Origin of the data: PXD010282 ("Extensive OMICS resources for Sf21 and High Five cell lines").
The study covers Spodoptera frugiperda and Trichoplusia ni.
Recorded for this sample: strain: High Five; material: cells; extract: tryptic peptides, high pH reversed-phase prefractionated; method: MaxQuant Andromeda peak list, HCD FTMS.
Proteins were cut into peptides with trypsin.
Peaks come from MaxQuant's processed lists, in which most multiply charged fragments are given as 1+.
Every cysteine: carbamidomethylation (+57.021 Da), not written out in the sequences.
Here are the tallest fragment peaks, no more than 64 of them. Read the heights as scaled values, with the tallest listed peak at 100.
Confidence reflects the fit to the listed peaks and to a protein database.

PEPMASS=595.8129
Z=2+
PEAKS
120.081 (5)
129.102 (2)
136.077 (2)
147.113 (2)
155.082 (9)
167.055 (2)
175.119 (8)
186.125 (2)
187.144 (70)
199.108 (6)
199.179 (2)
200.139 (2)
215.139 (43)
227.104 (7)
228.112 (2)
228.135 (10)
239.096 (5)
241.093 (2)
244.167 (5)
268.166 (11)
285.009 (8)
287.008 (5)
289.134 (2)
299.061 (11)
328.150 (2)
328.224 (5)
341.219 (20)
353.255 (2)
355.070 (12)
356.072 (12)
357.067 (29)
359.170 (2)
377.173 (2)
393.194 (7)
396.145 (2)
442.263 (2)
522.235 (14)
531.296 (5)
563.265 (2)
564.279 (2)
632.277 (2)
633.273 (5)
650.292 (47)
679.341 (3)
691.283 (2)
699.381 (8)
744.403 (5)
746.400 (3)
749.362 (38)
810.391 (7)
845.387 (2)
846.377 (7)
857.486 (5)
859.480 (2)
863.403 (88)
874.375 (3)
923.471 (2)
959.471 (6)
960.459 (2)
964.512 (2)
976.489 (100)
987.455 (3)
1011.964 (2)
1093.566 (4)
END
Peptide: TLLNVQESMR, 99%
Mods: none; Calculated monoisotopic mass: 1189.6125 Da; Mass error: -1.1 ppm; Share of listed intensity explained: 69%; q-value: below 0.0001; Stretches of unproven order: T1-L2, S8-M9
Fragment matches:
y1: 175.119
a2: 187.144
int. LN-28: 200.139
b2: 215.139
int. LN: 228.135
y2-17: 289.134
b3: 328.224
int. LLN: 341.219
y3: 393.194
b4: 442.263
y4: 522.235
y5-18: 632.277
y5-17: 633.273
y5: 650.292
y6: 749.362
y7-18: 845.387
y7-17: 846.377
y7: 863.403
y8: 976.489